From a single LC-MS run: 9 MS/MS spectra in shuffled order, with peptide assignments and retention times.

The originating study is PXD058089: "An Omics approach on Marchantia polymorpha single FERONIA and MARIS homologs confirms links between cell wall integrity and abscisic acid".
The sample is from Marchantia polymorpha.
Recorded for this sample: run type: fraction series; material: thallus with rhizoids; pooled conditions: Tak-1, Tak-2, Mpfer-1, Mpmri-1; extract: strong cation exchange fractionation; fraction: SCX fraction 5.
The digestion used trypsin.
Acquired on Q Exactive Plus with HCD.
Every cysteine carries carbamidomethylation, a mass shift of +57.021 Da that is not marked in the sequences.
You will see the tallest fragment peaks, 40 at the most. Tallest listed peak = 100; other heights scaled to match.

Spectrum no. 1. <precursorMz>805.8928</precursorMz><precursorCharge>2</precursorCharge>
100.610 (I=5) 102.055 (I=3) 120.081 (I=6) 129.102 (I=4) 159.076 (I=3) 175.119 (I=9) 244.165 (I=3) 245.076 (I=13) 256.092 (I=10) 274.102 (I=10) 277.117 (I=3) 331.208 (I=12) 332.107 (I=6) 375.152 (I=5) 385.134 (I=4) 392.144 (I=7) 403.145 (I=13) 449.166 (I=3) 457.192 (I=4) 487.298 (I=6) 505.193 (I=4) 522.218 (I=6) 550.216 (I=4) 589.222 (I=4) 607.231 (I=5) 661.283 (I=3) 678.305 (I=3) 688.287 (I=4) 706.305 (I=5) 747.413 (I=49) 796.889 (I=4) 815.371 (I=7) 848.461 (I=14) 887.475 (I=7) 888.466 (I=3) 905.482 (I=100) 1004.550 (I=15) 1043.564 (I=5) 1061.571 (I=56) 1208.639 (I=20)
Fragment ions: 905.482 = y9, 1061.571 = y11, 747.413 = y7, 1208.639 = y12, 1004.550 = y10, 848.461 = y8, 403.145 = b4, 245.076 = DE internal, 331.208 = y3, 274.102 = b3, 256.092 = b3-H2O, 175.119 = y1, 887.475 = y9-H2O, 392.144 = DEF internal, 487.298 = y5, 332.107 = SDE internal, 522.218 = a5, 120.081 = immonium F, 607.231 = b6, 375.152 = a4, 706.305 = b7, 1043.564 = y11-H2O, 385.134 = b4-H2O, 550.216 = b5, 688.287 = b7-H2O, 589.222 = b6-H2O, 796.889 = parent-H2O^2+, 678.305 = a7, 159.076 = b2, 449.166 = DEFG internal, 277.117 = EF internal, 102.055 = immonium E
Rank 1: ASDEFGVGTPYGVGVR
Confidence in the match: almost certain
Elution time: 74.8 minutes

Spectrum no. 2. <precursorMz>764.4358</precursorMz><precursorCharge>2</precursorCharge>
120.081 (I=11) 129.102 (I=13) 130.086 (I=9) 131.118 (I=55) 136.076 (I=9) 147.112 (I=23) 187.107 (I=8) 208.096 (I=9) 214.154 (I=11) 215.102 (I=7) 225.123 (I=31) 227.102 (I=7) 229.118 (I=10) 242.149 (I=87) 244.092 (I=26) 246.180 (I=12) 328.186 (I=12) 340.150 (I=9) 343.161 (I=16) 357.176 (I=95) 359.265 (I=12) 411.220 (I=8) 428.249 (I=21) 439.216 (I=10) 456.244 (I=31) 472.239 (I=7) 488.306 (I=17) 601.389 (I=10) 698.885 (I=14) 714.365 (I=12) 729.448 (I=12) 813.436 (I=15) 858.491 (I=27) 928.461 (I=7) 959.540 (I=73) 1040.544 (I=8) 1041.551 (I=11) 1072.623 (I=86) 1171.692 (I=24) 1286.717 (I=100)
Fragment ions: 1286.717 = y11, 357.176 = b3, 242.149 = b2, 1072.623 = y9, 959.540 = y8, 456.244 = b4, 225.123 = b2-NH3, 858.491 = y7, 244.092 = QD internal, 1171.692 = y10, 147.112 = y1, 428.249 = a4, 488.306 = y4, 343.161 = QDV internal, 698.885 = y12-H2O^2+, 129.102 = y1-H2O, 729.448 = y6, 246.180 = y2, 328.186 = DVL internal, 359.265 = y3, 214.154 = a2, 601.389 = y5, 439.216 = b4-NH3, 340.150 = b3-NH3, 130.086 = y1-NH3, 187.107 = DV-CO internal, 215.102 = DV internal, 472.239 = LTEQ internal
Rank 1: LQDVLTEQIELVK
Confidence in the match: almost certain
Elution time: 83.3 minutes

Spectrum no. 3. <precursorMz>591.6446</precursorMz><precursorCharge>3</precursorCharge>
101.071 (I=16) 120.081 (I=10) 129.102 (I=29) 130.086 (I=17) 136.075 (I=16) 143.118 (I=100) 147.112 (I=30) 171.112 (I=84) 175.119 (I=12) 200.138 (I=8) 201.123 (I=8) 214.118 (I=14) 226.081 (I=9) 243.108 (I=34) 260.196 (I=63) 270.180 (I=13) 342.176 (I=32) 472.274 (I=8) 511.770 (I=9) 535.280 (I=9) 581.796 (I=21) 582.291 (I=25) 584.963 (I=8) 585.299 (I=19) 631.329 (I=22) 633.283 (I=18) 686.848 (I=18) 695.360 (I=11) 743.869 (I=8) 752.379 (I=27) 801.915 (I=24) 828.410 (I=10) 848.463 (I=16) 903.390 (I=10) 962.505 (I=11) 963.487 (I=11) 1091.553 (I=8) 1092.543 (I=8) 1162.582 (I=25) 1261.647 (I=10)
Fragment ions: 143.118 = a2, 171.112 = b2, 260.196 = y2, 243.108 = NQ internal, 342.176 = VNQ internal, 147.112 = y1, 129.102 = y1-H2O, 752.379 = y13^2+, 1162.582 = y10, 801.915 = y14^2+, 631.329 = y11^2+, 581.796 = y10^2+, 686.848 = y12-NH3^2+, 130.086 = y1-NH3, 848.463 = y7, 101.071 = immonium Q, 136.075 = immonium Y, 214.118 = VN internal, 270.180 = b3, 695.360 = y12^2+, 962.505 = y8, 1261.647 = y11, 743.869 = y13-NH3^2+, 1091.553 = y9, 472.274 = y4
Rank 1: AVVNQVAENGYRPDLK
Confidence in the match: highly likely
Elution time: 54.4 minutes

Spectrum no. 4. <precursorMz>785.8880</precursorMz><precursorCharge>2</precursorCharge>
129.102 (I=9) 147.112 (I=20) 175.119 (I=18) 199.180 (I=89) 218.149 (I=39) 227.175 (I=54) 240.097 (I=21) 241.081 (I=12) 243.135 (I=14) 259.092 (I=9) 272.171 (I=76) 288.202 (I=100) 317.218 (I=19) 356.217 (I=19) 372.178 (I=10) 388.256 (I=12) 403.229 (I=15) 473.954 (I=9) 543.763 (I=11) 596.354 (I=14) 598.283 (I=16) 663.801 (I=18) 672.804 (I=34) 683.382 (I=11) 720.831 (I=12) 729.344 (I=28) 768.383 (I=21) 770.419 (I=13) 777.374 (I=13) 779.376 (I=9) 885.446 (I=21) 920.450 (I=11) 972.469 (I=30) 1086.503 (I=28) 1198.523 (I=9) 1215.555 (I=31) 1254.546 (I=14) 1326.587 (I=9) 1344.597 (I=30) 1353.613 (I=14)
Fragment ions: 199.180 = a2, 227.175 = b2, 218.149 = y2, 672.804 = y13^2+, 1215.555 = y12, 972.469 = y10, 1344.597 = y13, 1086.503 = y11, 729.344 = y14^2+, 885.446 = y9, 147.112 = y1, 317.218 = y3, 356.217 = b3, 663.801 = y13-H2O^2+, 596.354 = y6, 1353.613 = b13, 243.135 = LE internal, 1254.546 = b12, 770.419 = y8, 777.374 = parent-NH3^2+, 241.081 = EE-H2O internal, 388.256 = y4, 720.831 = y14-NH3^2+, 683.382 = y7, 543.763 = y11^2+, 372.178 = LEE internal, 1326.587 = y13-H2O, 259.092 = EE internal, 129.102 = y1-H2O, 1198.523 = y12-NH3
Rank 1: ILEENSDSSHAAVAK
Confidence in the match: almost certain
Elution time: 26.7 minutes

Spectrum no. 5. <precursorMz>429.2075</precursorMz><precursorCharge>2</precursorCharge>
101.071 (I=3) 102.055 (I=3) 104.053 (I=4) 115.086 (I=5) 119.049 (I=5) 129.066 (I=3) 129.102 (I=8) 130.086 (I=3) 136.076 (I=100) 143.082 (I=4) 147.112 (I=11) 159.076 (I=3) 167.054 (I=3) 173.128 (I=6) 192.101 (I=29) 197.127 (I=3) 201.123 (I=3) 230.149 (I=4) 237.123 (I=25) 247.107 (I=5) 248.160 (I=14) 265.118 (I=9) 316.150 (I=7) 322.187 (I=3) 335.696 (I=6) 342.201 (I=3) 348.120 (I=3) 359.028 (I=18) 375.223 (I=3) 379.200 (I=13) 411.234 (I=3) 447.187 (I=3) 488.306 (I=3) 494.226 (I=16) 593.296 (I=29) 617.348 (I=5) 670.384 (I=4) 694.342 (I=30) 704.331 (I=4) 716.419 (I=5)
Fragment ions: 136.076 = immonium Y, 694.342 = y6, 593.296 = y5, 237.123 = a2, 494.226 = y4, 248.160 = y2, 379.200 = y3, 147.112 = y1, 265.118 = b2, 129.102 = y1-H2O, 316.150 = TVD internal, 173.128 = TV-CO internal, 247.107 = b2-H2O, 230.149 = y2-H2O, 104.053 = immonium M, 201.123 = TV internal, 130.086 = y1-NH3, 447.187 = TVDM internal, 348.120 = DMT internal
Rank 1: YTVDMTK
Confidence in the match: almost certain
Elution time: 32.1 minutes

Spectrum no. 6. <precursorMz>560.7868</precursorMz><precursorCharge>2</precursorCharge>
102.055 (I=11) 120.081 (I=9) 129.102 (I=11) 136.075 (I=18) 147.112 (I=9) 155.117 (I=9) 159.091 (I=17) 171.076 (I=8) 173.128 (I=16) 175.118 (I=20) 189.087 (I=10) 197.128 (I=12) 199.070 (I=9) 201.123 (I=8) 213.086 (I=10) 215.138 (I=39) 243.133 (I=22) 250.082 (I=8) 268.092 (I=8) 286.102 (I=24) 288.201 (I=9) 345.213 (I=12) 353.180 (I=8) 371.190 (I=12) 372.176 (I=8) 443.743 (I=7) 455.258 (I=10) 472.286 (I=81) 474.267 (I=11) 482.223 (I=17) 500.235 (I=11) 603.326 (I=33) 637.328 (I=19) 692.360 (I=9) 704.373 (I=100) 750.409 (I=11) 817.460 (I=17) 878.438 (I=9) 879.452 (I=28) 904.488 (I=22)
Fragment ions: 704.373 = y6, 472.286 = y4, 215.138 = IT internal, 603.326 = y5, 286.102 = b3-H2O, 904.488 = y8, 175.118 = y1, 817.460 = y7, 173.128 = SI-CO internal, 197.128 = IT-H2O internal, 102.055 = a1, 500.235 = b5-H2O, 455.258 = y4-NH3, 189.087 = a2, 288.201 = y2, 199.070 = b2-H2O, 201.123 = SI internal, 443.743 = y8-H2O^2+
Rank 1: ESSITMPSIR
Confidence in the match: almost certain
Probably co-isolated: LEELYGEIR (2+, m/z 561.30): 243.133 = b2, 372.176 = b3, 474.267 = y4, 637.328 = y5, 750.409 = y6, 879.452 = y7
Elution time: 62.9 minutes

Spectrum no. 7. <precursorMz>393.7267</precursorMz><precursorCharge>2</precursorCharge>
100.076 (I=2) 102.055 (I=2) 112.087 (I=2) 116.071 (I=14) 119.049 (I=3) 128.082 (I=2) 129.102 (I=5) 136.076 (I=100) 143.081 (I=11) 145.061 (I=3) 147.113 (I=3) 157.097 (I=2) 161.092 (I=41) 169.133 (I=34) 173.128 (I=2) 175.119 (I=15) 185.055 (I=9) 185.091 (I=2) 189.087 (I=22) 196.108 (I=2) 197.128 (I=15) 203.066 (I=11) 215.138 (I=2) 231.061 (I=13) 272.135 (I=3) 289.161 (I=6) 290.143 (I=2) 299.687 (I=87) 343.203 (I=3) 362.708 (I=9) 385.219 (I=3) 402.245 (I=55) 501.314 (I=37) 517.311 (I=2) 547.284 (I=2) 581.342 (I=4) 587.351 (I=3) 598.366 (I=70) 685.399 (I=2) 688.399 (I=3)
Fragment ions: 299.687 = y5^2+, 598.366 = y5, 402.245 = y3, 161.092 = a2, 501.314 = y4, 169.133 = PV-CO internal, 189.087 = b2, 197.128 = PV internal, 175.119 = y1, 289.161 = y2, 581.342 = y5-NH3, 343.203 = y6^2+, 272.135 = y2-NH3, 157.097 = SP-CO internal, 685.399 = y6, 112.087 = immonium R-NH3, 185.091 = SP internal
Rank 1: TSPVLNR
Confidence in the match: almost certain
Elution time: 19.0 minutes

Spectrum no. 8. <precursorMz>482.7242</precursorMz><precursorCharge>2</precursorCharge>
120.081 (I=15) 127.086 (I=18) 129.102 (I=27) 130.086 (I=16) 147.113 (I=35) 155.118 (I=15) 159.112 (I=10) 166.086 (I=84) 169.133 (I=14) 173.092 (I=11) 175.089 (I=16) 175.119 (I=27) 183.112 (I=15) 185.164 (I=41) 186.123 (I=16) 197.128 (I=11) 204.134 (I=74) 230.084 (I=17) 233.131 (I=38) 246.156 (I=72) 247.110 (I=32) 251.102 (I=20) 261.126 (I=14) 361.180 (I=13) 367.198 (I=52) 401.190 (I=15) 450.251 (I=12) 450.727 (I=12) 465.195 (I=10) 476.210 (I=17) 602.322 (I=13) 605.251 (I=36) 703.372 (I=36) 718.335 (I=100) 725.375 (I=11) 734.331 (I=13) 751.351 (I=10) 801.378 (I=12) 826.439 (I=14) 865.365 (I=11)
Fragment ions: 718.335 = y6, 246.156 = y2, 605.251 = y5, 247.110 = b2, 175.119 = y1, 476.210 = y4, 183.112 = b2-CH4SO, 361.180 = y3, 450.727 = parent-CH4SO^2+, 865.365 = y7
Rank 1: VM(ox)LEDDAR
Confidence in the match: almost certain
Elution time: 32.5 minutes

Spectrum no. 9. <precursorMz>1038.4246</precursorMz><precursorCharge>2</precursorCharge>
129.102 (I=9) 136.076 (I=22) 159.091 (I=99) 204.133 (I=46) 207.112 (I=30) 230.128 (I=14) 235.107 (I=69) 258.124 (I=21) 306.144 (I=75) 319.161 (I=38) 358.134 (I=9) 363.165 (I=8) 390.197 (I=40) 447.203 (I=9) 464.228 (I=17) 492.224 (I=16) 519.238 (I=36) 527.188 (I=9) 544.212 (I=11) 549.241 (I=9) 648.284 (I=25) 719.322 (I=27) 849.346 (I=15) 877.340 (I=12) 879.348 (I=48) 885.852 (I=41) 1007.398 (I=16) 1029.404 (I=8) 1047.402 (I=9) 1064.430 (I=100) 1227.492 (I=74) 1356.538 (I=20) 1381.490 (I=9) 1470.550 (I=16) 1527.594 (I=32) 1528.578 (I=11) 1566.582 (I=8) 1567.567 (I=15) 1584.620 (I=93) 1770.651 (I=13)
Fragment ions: 1064.430 = y10, 159.091 = immonium W, 1584.620 = y15, 306.144 = b3, 1227.492 = y11, 235.107 = b2, 879.348 = y8, 204.133 = y2, 885.852 = y16^2+, 390.197 = y4, 319.161 = y3, 519.238 = y5, 1527.594 = y14, 207.112 = a2, 719.322 = y7, 648.284 = y6, 136.076 = immonium Y, 258.124 = AW internal, 1356.538 = y12, 464.228 = a4, 492.224 = b4, 1007.398 = y9, 849.346 = b8, 230.128 = AW-CO internal, 877.340 = y16-NH3^2+, 549.241 = b5, 1047.402 = y10-NH3, 358.134 = GGNE internal, 129.102 = y1-H2O, 1029.404 = parent-H2O^2+
Rank 1: AYAWGGNEYGQCAEEADGK
Confidence in the match: almost certain
Elution time: 61.7 minutes